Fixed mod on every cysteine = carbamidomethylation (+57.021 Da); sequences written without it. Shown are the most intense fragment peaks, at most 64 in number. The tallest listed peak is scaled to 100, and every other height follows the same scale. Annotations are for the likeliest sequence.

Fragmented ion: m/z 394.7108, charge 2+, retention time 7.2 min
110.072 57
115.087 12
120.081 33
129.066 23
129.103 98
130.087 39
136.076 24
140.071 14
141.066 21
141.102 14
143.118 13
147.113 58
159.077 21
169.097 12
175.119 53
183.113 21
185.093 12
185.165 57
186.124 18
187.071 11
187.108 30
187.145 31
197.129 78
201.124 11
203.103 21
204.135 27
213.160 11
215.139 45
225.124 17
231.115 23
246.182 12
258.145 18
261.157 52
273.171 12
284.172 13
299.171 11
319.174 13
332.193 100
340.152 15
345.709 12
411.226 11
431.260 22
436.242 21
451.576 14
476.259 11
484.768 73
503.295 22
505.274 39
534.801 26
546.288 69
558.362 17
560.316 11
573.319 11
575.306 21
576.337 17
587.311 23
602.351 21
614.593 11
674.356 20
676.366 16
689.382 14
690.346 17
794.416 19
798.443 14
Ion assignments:
147.113: y1 +K
204.135: y2 +G
261.157: y3 +G
332.193: y4 +A
431.260: y5 +V
546.288: y6 +D
129.103: y1-H2O
130.087: y1-NH3
186.124: y2-H2O
187.108: y2-NH3
225.124: b2-H2O
340.152: b3-H2O
215.139: a2
Peptide call: EIDVAGGK (very likely)
Modified residues: none
Calculated monoisotopic mass: 787.4076 Da
Error: -0.7 ppm
Cleavages seen: 6 of 7
Observed mass: 787.407 Da

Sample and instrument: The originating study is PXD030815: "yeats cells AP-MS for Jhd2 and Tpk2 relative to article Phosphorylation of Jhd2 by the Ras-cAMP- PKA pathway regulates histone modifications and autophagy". The origin of the sample is Saccharomyces cerevisiae. The study asks how glucose availability, via the Ras-cAMP-PKA pathway, regulates histone H3K4 trimethylation through phosphorylation of the demethylase Jhd2 by the PKA subunit Tpk2. Affinity purification-mass spectrometry of tagged Jhd2 and Tpk2 from yeast was used to find interacting proteins and to map Jhd2 phosphorylation sites (S321, S340). Sample conditions: material: affinity-purified protein complexes from cell lysate; medium: YPD rich medium; time: grown to OD600 1.0; extract: anti-FLAG or IgG bead affinity purification, on-bead trypsin digest. Cleavage enzyme: trypsin. Instrument: Q Exactive HF, HCD.